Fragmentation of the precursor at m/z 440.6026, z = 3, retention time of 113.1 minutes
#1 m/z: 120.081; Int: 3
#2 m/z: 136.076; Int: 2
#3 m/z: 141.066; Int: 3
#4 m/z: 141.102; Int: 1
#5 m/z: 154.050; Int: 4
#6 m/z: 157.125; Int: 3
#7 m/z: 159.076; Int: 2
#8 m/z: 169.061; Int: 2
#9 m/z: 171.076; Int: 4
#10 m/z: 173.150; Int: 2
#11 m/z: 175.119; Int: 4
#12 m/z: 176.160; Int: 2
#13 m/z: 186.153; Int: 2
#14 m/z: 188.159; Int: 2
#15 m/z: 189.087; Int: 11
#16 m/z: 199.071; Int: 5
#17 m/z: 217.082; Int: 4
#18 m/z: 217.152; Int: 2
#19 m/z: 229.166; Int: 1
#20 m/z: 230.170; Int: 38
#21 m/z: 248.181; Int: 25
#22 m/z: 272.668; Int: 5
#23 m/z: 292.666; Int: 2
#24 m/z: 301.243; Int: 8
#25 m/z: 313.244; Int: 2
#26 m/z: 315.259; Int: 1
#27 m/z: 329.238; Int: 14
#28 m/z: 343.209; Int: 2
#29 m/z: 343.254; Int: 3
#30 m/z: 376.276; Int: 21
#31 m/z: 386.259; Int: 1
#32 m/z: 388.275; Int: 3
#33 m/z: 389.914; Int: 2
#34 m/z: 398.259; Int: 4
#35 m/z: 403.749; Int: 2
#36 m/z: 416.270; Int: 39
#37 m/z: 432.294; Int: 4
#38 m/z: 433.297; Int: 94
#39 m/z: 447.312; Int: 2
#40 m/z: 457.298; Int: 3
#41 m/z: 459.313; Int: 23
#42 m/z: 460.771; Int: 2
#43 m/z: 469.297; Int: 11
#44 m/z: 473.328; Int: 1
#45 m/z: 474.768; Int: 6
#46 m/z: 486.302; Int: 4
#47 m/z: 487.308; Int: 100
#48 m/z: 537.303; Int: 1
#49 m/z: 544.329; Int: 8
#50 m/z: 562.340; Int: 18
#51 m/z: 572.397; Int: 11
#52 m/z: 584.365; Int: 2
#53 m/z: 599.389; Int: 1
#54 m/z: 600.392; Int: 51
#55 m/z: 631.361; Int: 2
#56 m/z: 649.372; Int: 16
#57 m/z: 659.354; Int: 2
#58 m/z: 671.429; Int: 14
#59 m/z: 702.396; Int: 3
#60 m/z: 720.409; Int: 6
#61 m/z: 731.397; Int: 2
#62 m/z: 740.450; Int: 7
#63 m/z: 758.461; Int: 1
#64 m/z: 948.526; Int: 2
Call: (tmt)-VSAIASEGK(tmt) - 99%
PTMs: a TMT 6/10/11-plex tag on the N-terminus and a TMT 6/10/11-plex tag on K9
Elemental formula: C52[13C]8H104N12[15N]2O18
Calculated monoisotopic mass: 1318.7862 Da
Mass error: -0.2 ppm
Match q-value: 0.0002
Source protein: Negative elongation factor B (NELFB, Q8WX92)
Position in protein: 77-85
Taxon: Homo sapiens
Stretches of unproven order: none
Ions assigned:
ion	m/z
y1	376.276
y2	433.297
y2++	217.152
y3	562.340
y4	649.372
y5	720.409
b1	329.238
b2	416.270
b3	487.308
b4	600.392
b5	671.429
b6	758.461
y3-H2O	544.329
y3-H2O++	272.668
y4-H2O	631.361
y5-H2O	702.396
b2-H2O	398.259
b3-H2O	469.297
b6-H2O	740.450
a1	301.243
a2	388.275
a3	459.313
a4	572.397
int. SA-H2O	141.066
int. SA	159.076
int. SE-CO	189.087
int. SE-H2O	199.071
int. SE	217.082
intact tag	230.170

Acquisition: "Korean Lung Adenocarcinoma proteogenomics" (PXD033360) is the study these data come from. The sample was taken from Homo sapiens. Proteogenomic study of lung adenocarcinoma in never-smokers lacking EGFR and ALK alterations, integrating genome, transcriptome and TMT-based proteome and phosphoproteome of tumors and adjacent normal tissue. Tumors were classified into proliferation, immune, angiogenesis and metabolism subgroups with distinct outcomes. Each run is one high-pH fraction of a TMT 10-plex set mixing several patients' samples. Recorded for this sample: material: lung tissue; clinical group: never-smoker lung adenocarcinoma without EGFR or ALK alteration; extract: tryptic peptides, high-pH reversed-phase fraction, global proteome; fraction: 1. Peptides were produced with trypsin as the protease. Spectra were recorded on Q Exactive using HCD fragmentation.